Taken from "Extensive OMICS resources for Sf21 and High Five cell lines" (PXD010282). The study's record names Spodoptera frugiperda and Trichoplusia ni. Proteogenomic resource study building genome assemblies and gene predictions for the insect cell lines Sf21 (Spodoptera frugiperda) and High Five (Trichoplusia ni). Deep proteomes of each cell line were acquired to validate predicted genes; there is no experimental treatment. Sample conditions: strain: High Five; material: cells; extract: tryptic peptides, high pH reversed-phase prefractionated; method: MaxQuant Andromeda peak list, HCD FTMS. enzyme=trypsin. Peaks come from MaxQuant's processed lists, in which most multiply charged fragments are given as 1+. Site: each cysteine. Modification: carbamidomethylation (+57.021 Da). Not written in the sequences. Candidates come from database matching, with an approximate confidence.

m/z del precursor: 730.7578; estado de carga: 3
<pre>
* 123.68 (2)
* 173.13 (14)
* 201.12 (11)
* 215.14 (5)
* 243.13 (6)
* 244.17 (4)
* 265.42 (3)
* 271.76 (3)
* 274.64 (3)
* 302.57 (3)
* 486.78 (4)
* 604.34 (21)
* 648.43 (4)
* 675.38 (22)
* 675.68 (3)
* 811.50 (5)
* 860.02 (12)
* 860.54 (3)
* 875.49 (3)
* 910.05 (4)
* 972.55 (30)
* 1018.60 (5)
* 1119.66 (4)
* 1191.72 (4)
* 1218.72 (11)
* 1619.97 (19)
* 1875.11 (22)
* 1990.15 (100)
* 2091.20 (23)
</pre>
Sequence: VTN(deam)GVVPRPALLPSLAGATSLR, 60%
Peak annotations: 173.13 a_2, 201.12 b_2, 486.78 y_10 2+, 604.34 y_6, 675.38 y_7, 860.02 y_17 2+, 875.49 y_9, 972.55 y_10, 1218.72 b_12, 1619.97 y_16, 1875.11 y_19, 1990.15 y_20, 2091.20 y_21